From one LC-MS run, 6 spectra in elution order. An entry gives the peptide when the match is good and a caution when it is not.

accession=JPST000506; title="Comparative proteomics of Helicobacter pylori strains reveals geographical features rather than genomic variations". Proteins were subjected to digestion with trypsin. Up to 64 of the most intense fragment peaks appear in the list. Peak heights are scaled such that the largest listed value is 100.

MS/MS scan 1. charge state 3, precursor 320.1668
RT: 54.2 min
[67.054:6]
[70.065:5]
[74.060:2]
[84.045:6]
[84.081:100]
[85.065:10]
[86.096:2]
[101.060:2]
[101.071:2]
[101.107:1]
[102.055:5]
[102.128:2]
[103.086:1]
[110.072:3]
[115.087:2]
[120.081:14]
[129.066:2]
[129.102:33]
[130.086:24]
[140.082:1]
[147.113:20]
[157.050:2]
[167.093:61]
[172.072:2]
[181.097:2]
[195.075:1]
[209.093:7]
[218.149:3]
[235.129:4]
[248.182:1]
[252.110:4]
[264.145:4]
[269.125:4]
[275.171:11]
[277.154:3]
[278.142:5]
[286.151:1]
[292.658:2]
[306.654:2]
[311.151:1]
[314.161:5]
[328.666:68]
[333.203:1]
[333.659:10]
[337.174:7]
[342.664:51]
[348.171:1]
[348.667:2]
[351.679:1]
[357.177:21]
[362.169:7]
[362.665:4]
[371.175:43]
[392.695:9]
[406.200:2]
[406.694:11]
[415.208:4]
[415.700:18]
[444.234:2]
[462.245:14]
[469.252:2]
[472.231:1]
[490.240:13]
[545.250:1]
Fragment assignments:
m/z 84.081: imm. K-NH3
m/z 342.664: b5++
m/z 371.175: b6++
m/z 129.102: y1-H2O+
m/z 130.086: y1-NH3+
m/z 147.113: y1+
m/z 462.245: a4+
m/z 120.081: imm. F
m/z 490.240: b4+
m/z 275.171: y3+
m/z 406.694: b7++
m/z 333.659: b5-H2O++
m/z 362.169: b6-H2O++
m/z 337.174: y6++
m/z 84.045: imm. E-H2O
m/z 102.055: a1+
m/z 314.161: prec-H2O+++
m/z 252.110: internal H(cam)G
m/z 269.125: b2-NH3+
m/z 362.665: b6-NH3++
m/z 235.129: y4++
m/z 218.149: y2+
m/z 110.072: imm. H
m/z 277.154: y7+++
m/z 469.252: y4+
m/z 101.071: internal GA-CO
m/z 74.060: y1++
m/z 129.066: internal GA
m/z 286.151: b2+
m/z 101.107: imm. K
m/z 472.231: b4-H2O+
Sequence: ERGFH(cam)GAK (highly likely)

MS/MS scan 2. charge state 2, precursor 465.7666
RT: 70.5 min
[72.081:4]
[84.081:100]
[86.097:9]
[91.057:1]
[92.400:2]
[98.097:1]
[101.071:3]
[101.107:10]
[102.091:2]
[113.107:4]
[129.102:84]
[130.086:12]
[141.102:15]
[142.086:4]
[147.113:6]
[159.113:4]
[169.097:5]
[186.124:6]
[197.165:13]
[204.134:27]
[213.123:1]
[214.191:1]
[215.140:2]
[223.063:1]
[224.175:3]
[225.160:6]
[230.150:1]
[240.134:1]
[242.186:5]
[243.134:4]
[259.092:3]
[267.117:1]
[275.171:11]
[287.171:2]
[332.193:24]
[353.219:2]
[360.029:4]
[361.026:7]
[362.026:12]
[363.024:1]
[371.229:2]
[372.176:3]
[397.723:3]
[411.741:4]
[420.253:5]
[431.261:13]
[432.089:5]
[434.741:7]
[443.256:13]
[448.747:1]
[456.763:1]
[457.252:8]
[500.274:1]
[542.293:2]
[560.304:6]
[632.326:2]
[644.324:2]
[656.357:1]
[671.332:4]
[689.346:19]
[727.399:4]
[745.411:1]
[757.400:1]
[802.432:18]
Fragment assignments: no assignments
Sequence: unidentified

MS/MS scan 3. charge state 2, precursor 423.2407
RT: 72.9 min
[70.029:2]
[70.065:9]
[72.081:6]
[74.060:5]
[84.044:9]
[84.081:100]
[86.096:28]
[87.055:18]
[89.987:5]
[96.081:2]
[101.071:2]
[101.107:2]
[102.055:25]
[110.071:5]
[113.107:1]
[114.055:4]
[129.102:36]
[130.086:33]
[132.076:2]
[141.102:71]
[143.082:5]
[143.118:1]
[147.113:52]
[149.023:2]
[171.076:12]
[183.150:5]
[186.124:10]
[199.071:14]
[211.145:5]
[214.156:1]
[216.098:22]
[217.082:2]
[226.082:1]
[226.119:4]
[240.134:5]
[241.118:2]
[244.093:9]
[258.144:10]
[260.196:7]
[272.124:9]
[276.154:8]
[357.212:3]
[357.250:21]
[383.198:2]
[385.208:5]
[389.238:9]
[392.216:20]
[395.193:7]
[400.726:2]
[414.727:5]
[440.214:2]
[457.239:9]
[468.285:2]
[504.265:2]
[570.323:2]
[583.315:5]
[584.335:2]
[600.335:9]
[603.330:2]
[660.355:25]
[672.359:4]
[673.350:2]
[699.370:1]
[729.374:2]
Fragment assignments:
m/z 84.081: imm. K-NH3
m/z 147.113: y1+
m/z 129.102: y1-H2O+
m/z 130.086: y1-NH3+
m/z 86.096: imm. L/I
m/z 660.355: y6+
m/z 102.055: imm. E
m/z 258.144: y2-H2O+
m/z 186.124: b1+
m/z 457.239: b4+
m/z 272.124: internal GVD
m/z 389.238: y3+
m/z 84.044: imm. E-H2O
m/z 276.154: y2+
m/z 72.081: imm. V
m/z 414.727: prec-NH3++
m/z 385.208: internal GVDI
m/z 226.119: b2-NH3+
m/z 440.214: b4-NH3+
m/z 504.265: y4+
m/z 570.323: b5+
m/z 603.330: y5+
m/z 101.107: imm. K
m/z 699.370: b6+
Sequence: (cam)-KGVDIEK (more likely than not) or K(cam)GVDIEK (less likely)

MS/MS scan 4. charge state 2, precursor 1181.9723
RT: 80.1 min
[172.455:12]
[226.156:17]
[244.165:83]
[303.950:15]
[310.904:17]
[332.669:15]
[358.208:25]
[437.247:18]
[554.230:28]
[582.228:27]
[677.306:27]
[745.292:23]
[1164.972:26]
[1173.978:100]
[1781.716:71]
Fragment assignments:
m/z 244.165: y2+
m/z 1781.716: y15+
m/z 554.230: a5+
m/z 582.228: b5+
m/z 358.208: y3+
m/z 745.292: b6+
m/z 226.156: y2-H2O+
Sequence: TDNNHYENNENNENSSENPK (about even)

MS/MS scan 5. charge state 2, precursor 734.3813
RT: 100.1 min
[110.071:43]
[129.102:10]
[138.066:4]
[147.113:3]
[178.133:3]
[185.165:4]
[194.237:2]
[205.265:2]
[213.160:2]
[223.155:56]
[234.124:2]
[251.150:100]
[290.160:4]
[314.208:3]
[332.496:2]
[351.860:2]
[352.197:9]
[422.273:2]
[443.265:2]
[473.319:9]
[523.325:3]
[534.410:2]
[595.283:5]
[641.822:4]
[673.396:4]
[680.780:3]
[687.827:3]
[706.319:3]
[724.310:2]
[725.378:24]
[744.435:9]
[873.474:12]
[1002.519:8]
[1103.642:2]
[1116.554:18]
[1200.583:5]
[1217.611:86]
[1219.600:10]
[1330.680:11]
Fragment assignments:
m/z 251.150: b2+
m/z 1217.611: y10+
m/z 223.155: a2+
m/z 110.071: imm. H
m/z 725.378: prec-H2O++
m/z 1116.554: y9+
m/z 873.474: y7+
m/z 129.102: y1-H2O+
m/z 744.435: y6+
m/z 352.197: b3+
m/z 1002.519: y8+
m/z 1200.583: y10-NH3+
m/z 595.283: b5+
m/z 673.396: y5+
m/z 147.113: y1+
m/z 706.319: b6-H2O+
Sequence: HLTNEEAAE(cam)IRK (about even)

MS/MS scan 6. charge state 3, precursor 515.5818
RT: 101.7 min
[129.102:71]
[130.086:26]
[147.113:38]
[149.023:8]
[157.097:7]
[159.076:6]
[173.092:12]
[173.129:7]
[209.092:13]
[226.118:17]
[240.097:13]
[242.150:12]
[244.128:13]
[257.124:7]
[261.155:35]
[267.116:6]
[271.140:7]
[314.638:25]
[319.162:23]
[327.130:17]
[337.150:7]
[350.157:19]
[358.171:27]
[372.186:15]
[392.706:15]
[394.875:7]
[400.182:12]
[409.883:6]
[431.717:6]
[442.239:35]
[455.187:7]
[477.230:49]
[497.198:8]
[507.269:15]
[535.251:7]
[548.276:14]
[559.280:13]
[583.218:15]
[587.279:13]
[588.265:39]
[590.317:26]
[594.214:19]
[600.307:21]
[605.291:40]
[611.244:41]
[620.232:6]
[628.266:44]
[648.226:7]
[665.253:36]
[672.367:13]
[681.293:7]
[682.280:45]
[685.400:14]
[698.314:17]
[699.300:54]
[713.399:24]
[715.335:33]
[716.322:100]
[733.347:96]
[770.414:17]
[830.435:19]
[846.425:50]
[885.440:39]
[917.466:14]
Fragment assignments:
m/z 716.322: y6-NH3+
m/z 733.347: y6+
m/z 129.102: a2+
m/z 699.300: b7+
m/z 846.425: y7+
m/z 477.230: y4+
m/z 682.280: b7-NH3+
m/z 628.266: b6+
m/z 611.244: b6-NH3+
m/z 605.291: y5+
m/z 588.265: y5-NH3+
m/z 147.113: y1+
m/z 261.155: y2+
m/z 715.335: y6-H2O+
m/z 358.171: y6-H2O++
m/z 130.086: y1-NH3+
m/z 372.186: y3-H2O+
m/z 917.466: y8+
m/z 244.128: y2-NH3+
m/z 587.279: y5-H2O+
m/z 400.182: b4+
m/z 242.150: internal IQ
m/z 497.198: b5-NH3+
m/z 271.140: b3+
m/z 157.097: b2+
m/z 257.124: internal QQ
m/z 681.293: b7-H2O+
Sequence: VGNENNAIQQSENK (more likely than not)